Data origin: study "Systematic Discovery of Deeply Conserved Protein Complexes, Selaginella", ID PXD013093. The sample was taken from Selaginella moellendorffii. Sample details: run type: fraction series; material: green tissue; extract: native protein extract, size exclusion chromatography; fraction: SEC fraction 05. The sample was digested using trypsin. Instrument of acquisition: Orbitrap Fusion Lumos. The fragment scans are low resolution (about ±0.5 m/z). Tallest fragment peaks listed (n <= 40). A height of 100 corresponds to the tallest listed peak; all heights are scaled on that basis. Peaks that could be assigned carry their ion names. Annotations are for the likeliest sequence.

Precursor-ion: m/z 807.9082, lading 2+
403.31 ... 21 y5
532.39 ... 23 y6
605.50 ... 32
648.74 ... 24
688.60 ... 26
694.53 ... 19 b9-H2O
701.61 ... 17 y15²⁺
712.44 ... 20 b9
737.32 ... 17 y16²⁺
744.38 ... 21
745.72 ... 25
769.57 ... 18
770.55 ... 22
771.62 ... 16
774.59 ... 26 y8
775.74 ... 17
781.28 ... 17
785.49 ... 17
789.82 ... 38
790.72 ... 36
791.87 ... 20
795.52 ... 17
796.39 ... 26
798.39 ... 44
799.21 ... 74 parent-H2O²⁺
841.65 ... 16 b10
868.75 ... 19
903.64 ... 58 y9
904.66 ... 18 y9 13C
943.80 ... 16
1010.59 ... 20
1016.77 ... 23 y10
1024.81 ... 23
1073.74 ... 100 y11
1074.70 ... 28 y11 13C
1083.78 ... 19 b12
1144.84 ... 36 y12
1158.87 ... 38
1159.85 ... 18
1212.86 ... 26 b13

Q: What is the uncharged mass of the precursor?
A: 1613.802 Da, the result of (m/z minus 1.00728) times 2.

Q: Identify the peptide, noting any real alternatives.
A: {"AAASGLAGLEELEGGGGR": "confident, 99%"}

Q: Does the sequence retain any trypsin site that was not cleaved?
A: Zero.

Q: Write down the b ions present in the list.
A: b9, b10, b12 and b13.

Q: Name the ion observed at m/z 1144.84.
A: The peak at m/z 1144.84 is assigned to y12, which represents the last 12 residues (AGLEELEGGGGR), charge 1+.

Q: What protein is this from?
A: Uncharacterized protein (SELMODRAFT_180354, D8SJX6), residues 364 to 381.